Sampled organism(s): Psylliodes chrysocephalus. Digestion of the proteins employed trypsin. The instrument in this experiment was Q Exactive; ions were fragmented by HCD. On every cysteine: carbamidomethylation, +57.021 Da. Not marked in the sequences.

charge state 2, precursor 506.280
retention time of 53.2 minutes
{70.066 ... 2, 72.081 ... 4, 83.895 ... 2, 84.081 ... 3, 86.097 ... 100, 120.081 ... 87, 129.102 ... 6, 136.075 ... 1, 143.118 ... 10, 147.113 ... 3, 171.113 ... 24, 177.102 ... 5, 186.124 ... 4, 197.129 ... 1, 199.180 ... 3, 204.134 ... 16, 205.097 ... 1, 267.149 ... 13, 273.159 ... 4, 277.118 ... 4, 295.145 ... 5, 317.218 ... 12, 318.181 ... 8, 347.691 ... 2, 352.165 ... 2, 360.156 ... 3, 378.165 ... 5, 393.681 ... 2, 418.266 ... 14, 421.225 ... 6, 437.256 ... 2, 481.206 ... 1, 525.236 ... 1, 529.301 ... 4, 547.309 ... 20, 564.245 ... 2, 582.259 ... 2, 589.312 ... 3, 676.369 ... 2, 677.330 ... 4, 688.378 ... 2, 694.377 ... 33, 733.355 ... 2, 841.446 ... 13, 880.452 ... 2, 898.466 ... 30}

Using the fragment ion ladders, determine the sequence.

The neutral mass is 1010.545 Da for the 2+ precursor at m/z 506.280.

Starting from water plus a proton (19.018), the y series reads from the C-terminus:
y1 147.113: +128.095 = K
y2 204.134: +57.021 = G
y3 317.218: +113.084 = L/I
y4 418.266: +101.048 = T
y5 547.309: +129.043 = E
y6 694.377: +147.068 = F
y7 841.446: +147.069 = F
y8 898.466: +57.020 = G
Remaining mass between the last y ion and MH+: 113.09 = L/I

From a start of one proton (1.007), the b ions read from the N-terminal end:
b2 171.113: +170.106 = a mass that would fit A + V, or G + L/I
b3 318.181: +147.068 = F

LGFFETLGK is the matched peptide, and its calculated mass is 1010.544 Da. Telling L from I takes more than these masses.

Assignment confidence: almost certain
Assigned peaks: imm(L/I) (86.097), imm(F) (120.081), y6 (694.377), y8 (898.466), b2 (171.113), y5 (547.309), y2 (204.134), y4 (418.266), internal-FF-CO (267.149), y7 (841.446), y3 (317.218), a2 (143.118), b3 (318.181), y1-H2O (129.102), y7^2 (421.225), internal-FF (295.145), internal-FET (378.165), internal-GF-CO (177.102), y5-H2O (529.301), y2-H2O (186.124), internal-FE (277.118), b6-H2O (677.330), imm(K-NH3) (84.081), y1 (147.113), internal-FET-H2O (360.156), internal-GFF (352.165), y8-H2O (880.452), y6^2 (347.691), y6-H2O (676.369), internal-GFFE (481.206), internal-FFET (525.236), internal-GF (205.097)